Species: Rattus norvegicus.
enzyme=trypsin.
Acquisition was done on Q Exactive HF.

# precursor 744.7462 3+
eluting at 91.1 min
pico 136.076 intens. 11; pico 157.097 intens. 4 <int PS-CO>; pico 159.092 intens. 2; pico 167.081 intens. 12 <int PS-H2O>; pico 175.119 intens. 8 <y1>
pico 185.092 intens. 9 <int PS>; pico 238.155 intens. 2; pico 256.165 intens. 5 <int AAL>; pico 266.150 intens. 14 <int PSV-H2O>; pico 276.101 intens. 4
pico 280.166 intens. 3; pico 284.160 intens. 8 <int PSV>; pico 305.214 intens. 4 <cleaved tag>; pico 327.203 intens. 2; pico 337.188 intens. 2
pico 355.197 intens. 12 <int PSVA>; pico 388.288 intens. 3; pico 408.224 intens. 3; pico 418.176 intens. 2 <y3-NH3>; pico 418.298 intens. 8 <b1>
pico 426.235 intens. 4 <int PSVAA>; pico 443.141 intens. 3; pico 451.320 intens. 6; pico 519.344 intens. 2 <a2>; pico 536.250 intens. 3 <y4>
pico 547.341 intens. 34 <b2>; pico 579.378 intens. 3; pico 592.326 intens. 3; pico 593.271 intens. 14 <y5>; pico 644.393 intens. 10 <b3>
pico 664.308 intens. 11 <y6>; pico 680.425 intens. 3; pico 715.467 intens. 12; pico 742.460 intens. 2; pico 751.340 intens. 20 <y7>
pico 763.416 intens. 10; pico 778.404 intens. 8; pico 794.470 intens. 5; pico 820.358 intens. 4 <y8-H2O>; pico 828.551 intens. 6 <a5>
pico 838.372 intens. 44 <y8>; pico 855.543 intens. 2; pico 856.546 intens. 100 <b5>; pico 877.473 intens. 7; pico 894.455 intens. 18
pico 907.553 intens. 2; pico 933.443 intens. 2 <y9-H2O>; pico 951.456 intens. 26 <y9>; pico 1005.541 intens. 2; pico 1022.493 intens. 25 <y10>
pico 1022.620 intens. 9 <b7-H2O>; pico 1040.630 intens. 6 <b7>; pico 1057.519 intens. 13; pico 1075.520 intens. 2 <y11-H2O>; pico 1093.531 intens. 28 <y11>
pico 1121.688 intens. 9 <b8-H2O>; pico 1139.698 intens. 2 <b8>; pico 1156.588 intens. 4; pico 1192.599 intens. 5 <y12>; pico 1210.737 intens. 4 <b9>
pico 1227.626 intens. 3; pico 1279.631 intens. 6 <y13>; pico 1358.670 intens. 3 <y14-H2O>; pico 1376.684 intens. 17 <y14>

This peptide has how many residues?
19 residues.

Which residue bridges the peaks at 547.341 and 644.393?
Measured gap 97.052 versus residue mass 97.053: a match to proline (P).

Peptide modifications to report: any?
Yep: a TMTpro tag on the N-terminus.

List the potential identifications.
[TMTpro]-LEPVLPSVAALSSAGTMER - firm

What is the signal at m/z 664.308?
m/z 664.308 is assigned as y6, that is, the last 6 residues (AGTMER), charge 1+.

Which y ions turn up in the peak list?
y1, y4, y5, y6, y7, y8, y9, y10, y11, y12, y13 and y14.

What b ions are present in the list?
b1, b2, b3, b5, b7, b8 and b9.

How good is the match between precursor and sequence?
The theoretical m/z is 744.7458, which gives an error of +0.5 ppm.